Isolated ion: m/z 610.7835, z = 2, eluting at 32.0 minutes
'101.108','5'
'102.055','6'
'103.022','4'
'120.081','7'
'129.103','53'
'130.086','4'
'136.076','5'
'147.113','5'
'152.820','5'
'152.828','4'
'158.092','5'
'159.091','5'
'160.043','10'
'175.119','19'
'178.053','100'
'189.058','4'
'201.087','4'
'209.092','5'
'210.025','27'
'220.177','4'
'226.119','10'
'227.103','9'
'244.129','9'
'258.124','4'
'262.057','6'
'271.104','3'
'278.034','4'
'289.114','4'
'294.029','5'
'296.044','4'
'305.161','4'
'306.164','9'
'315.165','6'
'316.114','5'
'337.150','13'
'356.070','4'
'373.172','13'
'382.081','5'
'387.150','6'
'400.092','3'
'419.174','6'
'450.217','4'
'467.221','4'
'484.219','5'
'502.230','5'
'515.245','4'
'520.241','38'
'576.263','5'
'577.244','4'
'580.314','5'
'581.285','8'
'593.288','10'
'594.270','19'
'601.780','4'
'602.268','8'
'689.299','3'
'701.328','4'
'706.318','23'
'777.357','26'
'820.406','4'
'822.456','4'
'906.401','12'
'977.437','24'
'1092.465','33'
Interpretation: KDAEAWFN(-nh3)EK (prob. 75%) or something else (prob. 25%)
Matched peaks: a1 101.11, imm(E) 102.06, imm(F) 120.08, y1-H2O 129.10, y1-NH3 130.09, y1 147.11, imm(W) 159.09, b2-H2O 226.12, b2-NH3 227.10, b2 244.13, b5(2+) 258.12, b3 315.17, int(DAE) 316.11, y3 373.17, int(DAEA) 387.15, y4-H2O 502.23, b5 515.25, y4 520.24, precursor-H2O(2+) 601.78, precursor-NH3(2+) 602.27, y5-NH3 689.30, b6 701.33, y5 706.32, y6 777.36, y7 906.40, y8 977.44, y9 1092.47

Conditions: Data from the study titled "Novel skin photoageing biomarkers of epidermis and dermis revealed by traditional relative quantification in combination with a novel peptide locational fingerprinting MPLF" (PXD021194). Species: Homo sapiens. Recorded for this sample: material: skin epidermis. Proteins were digested with trypsin. Recorded with HCD fragmentation (instrument: Q Exactive).